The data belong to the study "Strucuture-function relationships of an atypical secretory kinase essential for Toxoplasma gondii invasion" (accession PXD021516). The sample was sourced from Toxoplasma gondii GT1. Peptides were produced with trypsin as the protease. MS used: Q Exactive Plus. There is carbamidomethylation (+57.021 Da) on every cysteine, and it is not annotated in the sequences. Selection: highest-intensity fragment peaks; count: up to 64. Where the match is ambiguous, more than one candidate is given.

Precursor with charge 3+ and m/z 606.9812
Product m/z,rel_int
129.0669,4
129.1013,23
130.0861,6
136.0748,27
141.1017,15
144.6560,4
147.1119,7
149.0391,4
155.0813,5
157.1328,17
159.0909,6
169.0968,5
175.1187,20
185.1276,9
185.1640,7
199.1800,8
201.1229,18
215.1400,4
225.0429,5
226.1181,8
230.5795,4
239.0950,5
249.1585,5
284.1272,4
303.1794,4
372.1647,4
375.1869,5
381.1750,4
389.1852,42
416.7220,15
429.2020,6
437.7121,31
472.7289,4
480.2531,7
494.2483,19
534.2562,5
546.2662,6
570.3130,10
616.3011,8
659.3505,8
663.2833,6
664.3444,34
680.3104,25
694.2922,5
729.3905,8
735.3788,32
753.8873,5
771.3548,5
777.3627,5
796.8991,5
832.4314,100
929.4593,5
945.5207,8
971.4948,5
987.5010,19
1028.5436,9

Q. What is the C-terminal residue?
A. Arginine (R)

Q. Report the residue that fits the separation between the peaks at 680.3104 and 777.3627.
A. A gap of 97.0523 fits proline (P), residue mass 97.0528.

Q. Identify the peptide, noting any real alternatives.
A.
  KDHQGNPPLPAGLTMSR (0.99)

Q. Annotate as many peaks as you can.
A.
129.07: int(AG)
141.10: int(PA-CO)
169.10: int(PA)
175.12: y1
215.14: int(LT)
226.12: b2-H2O
389.19: b7 2+
416.72: y8 2+
429.20: b8-NH3 2+
437.71: b8 2+
480.25: y14 3+
570.31: y11 2+
663.28: b6-NH3
664.34: y6
680.31: b6
735.38: y7
777.36: b7
832.43: y8
945.52: y9
987.50: b9